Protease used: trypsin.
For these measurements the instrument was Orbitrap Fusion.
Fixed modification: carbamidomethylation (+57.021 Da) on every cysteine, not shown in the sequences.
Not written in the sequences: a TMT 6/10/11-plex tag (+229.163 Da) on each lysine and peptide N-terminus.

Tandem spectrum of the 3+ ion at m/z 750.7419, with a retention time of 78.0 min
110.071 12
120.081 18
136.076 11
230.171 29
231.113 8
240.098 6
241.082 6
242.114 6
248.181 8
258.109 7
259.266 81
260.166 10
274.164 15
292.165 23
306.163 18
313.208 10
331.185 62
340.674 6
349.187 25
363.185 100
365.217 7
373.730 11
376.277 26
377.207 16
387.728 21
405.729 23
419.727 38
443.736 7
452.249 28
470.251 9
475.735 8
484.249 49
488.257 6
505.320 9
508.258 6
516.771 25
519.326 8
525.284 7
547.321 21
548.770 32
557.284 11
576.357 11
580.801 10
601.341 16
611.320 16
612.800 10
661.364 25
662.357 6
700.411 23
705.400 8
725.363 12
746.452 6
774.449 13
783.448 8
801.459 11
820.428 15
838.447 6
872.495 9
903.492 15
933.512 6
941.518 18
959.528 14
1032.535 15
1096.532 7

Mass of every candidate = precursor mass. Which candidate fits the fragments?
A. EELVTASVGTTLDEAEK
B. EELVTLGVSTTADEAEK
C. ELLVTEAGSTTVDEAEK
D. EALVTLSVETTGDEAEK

Option: A; peptide: EELVTASVGTTLDEAEK. Totals of matched b and y ions: 12 for A, 9 for B, 5 for C and 5 for D.

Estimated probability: 99%
Assignments:
m/z 230.171: cleaved tag
m/z 376.277: y1
m/z 700.411: b4
m/z 941.518: b7-18
m/z 601.341: b3
m/z 820.428: y5
m/z 959.528: b7
m/z 801.459: b5
m/z 576.357: y3
m/z 470.251: b2-18
m/z 505.320: y2
m/z 872.495: b6
m/z 783.448: b5-18
m/z 705.400: y4
m/z 933.512: y6
m/z 488.257: b2